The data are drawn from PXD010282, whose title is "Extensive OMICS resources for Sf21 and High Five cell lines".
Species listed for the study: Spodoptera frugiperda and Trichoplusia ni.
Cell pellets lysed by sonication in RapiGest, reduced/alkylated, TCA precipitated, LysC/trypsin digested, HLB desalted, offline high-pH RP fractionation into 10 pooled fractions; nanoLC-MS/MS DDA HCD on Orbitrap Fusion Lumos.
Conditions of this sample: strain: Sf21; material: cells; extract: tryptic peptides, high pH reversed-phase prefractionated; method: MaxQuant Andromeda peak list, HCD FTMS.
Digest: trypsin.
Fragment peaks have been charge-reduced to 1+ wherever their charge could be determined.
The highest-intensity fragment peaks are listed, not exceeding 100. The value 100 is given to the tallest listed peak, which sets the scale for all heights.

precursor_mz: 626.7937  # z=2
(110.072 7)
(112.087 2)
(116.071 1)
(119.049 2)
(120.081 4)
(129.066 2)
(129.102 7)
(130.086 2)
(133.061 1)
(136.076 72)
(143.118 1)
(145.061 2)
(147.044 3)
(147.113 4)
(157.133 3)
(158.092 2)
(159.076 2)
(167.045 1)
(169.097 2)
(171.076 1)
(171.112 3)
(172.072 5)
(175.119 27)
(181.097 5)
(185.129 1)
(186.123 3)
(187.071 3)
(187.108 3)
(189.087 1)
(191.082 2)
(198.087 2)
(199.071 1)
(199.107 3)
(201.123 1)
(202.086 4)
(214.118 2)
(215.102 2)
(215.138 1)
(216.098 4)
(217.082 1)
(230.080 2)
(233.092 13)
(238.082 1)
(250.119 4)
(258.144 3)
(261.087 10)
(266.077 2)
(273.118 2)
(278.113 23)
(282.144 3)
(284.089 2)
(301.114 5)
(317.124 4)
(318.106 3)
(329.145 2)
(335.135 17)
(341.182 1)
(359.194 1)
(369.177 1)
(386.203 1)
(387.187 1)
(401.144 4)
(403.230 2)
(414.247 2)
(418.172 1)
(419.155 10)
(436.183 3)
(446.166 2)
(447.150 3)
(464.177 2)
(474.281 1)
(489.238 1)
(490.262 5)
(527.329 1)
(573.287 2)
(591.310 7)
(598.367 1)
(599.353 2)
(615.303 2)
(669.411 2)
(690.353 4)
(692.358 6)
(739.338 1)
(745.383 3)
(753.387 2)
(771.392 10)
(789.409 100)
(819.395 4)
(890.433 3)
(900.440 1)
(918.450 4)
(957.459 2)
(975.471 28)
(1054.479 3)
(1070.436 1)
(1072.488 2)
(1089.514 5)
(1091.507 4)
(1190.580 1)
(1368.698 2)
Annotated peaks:
m/z 175.119: y1
m/z 403.230: y3
m/z 490.262: y4
m/z 591.310: y5
m/z 692.358: y6
m/z 789.409: y7
m/z 918.450: y8
m/z 975.471: y9
m/z 1089.514: y10
m/z 278.113: b2
m/z 335.135: b3
m/z 464.177: b4
m/z 158.092: y1-NH3
m/z 273.118: y2-NH3
m/z 386.203: y3-NH3
m/z 771.392: y7-H2O
m/z 900.440: y8-H2O
m/z 957.459: y9-H2O
m/z 1072.488: y10-NH3
m/z 261.087: b2-NH3
m/z 317.124: b3-H2O
m/z 318.106: b3-NH3
m/z 446.166: b4-H2O
m/z 447.150: b4-NH3
m/z 250.119: a2
m/z 436.183: a4
m/z 159.076: int. GE-CO
m/z 171.076: int. TS-H2O
m/z 171.112: int. PT-CO
m/z 172.072: int. NG
m/z 181.097: int. PT-H2O
m/z 187.071: int. GE
m/z 189.087: int. TS
m/z 199.107: int. PT
m/z 201.123: int. SL
m/z 301.114: int. NGE
m/z 387.187: int. PTTS
m/z 112.087: imm R-NH3
m/z 136.076: imm Y
First choice: YNGEPTTSLDR
Conf.: confident
Mods: none
Formula: C52H81N15O21
Error: -0.2 ppm
Share of listed intensity explained: 71%
Backbone bonds with an ion: 9 of 10
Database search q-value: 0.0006
Neutral mass: 1251.573 Da